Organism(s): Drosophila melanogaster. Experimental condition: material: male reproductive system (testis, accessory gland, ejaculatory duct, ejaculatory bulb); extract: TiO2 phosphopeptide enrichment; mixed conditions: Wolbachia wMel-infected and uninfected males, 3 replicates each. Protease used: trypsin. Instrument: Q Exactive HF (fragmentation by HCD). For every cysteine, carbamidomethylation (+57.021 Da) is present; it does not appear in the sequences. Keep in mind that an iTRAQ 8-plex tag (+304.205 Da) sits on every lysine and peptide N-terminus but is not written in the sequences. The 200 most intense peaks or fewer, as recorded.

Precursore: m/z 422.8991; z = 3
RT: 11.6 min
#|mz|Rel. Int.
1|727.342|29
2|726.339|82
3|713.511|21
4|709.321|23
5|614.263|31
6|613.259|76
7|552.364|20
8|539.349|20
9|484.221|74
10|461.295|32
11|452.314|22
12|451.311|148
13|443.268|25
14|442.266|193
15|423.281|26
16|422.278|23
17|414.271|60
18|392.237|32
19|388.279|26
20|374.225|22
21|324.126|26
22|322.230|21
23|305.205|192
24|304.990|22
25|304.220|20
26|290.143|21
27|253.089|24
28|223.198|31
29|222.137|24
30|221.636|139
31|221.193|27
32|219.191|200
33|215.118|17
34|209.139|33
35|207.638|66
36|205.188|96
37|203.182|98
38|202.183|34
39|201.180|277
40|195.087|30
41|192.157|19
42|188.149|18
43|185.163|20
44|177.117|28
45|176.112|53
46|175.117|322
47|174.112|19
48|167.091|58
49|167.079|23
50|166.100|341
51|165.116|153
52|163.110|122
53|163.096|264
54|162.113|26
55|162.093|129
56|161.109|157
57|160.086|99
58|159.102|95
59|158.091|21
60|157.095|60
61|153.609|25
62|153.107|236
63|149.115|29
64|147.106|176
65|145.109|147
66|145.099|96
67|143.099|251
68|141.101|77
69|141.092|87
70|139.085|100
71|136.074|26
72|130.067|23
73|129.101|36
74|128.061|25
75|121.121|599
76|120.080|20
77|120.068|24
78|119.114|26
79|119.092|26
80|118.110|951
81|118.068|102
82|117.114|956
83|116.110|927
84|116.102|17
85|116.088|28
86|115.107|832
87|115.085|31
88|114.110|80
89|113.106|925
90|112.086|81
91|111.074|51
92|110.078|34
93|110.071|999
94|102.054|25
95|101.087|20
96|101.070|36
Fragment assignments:
- y1 +R, 175.117
- y2 +D, 290.143
- y4 +GH, 484.221
- y5 +E, 613.259
- y6 +L, 726.339
- b1 +H, 442.266
- b1^2, 221.636
- b4^2 +VLE, 392.237
- y1-NH3, 158.091
- y6-NH3, 709.321
- a1, 414.271
- internal-EGH, 324.126
- imm. E, 102.054
- imm. H, 110.071
- imm. R-NH3, 112.086
- reporter ion, 113.106
- reporter ion, 114.110
- reporter ion, 115.107
- reporter ion, 116.102
- reporter ion, 116.110
- reporter ion, 117.114
- reporter ion, 118.110
- reporter ion, 119.114
- reporter ion, 121.121
- imm. H+i, 111.074
- b1^2+i, 222.137
- b1+i, 443.268
- y5+i, 614.263
- y6+i, 727.342
Assignment: HVLEGHDR - very high
Modified residues: only the fixed ones
Chemical formula: C47[13C]7H87N18[15N]O16
Error: -2.3 ppm
Explained intensity: 61%
Bond coverage: 6 of 7
Protein match: Coatomer subunit alpha (alphaCOP, O77285)
Residues: 202-209
Protein's organism: Drosophila melanogaster
Precursor neutral mass: 1265.675 Da